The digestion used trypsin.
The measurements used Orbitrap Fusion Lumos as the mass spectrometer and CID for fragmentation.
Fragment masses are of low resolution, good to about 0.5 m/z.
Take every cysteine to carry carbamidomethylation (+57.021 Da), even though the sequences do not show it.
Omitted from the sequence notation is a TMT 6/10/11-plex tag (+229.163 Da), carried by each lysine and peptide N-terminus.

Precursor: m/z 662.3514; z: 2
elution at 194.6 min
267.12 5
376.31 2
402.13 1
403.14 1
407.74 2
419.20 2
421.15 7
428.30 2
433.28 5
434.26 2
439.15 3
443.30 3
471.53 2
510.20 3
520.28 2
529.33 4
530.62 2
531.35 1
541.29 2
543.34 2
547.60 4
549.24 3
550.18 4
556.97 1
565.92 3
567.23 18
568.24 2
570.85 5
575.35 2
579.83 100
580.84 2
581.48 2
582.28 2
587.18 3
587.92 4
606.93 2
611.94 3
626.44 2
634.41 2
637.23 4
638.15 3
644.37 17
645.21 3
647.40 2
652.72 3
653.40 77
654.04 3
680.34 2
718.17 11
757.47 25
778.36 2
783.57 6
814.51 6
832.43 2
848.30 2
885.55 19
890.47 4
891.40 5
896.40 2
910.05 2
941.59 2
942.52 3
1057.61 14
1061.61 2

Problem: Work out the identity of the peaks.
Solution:
267.12 → y2 +TF
439.15 → y4 +GD
510.20 → y5 +A
567.23 → y6 +G
680.34 → y7 +L
543.34 → b3 +VVD
644.37 → b4 +T
757.47 → b5 +L
814.51 → b6 +G
885.55 → b7 +A
942.52 → b8 +G
1057.61 → b9 +D
421.15 → y4-H2O
549.24 → y6-H2O
653.40 → precursor-H2O++
568.24 → y6 13C
645.21 → b4 13C

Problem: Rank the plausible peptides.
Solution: VVDTLGAGDTF (prob. 99%)

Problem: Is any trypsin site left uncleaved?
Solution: There are none.

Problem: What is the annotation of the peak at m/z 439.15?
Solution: The signal at m/z 439.15 is annotated y4: the last 4 residues (GDTF), charge 1+.

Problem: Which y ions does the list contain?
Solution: y2, y4, y5, y6 and y7.

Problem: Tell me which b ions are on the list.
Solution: b3, b4, b5, b6, b7, b8 and b9.